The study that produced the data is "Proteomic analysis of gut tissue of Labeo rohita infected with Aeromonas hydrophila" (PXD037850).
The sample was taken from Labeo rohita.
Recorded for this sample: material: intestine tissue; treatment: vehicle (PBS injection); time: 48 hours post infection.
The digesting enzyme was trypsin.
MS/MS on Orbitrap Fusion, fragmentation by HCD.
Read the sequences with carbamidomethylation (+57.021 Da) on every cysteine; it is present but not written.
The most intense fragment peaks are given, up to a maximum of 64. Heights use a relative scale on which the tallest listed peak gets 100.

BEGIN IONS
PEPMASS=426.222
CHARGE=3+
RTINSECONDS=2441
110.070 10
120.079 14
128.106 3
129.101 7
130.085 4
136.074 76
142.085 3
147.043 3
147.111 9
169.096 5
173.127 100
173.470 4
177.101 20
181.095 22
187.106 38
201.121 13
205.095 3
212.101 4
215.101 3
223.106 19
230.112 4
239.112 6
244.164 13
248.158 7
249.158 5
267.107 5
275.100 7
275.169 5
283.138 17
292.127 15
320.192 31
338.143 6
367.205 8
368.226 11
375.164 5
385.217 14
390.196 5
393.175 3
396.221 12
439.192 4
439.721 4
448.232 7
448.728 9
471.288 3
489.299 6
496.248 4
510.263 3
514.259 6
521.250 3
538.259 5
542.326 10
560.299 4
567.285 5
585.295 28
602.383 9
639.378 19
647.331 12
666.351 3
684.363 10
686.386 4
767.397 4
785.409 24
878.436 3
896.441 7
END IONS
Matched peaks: y1 = 147.111; y2 = 248.158; y3 = 385.217; y4 = 514.259; y5 = 585.295; y6 = 684.363; y7 = 785.409; b2 = 201.121; y1-H2O = 129.101; y1-NH3 = 130.085; y3-H2O = 367.205; y4-H2O = 496.248; y5-H2O = 567.285; y6-H2O = 666.351; y7-H2O = 767.397; y8-NH3 = 896.441; y8-H2O²⁺ = 448.232; y8-NH3²⁺ = 448.728; a2 = 173.127; internal-QT-H2O = 212.101; internal-QT = 230.112; internal-HT = 239.112; internal-EH = 267.107; internal-YQ = 292.127; internal-AEH = 338.143; internal-YQT-H2O = 375.164; internal-YQT = 393.175; internal-AEHT = 439.192; immonium H = 110.070; immonium Y = 136.074
Suggested sequence: SLYQTVAEHTK (99%)
Share of listed intensity explained: 55%
Backbone bonds with an ion: 8 of 10
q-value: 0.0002
From protein: Annexin (H4Q32_018301, A0ABQ8LD50)
Residues: 312-322
Protein's organism: Labeo rohita
Observed mass: 1275.644 Da
Residues the ladder does not order: S1-L2, Y3-Q4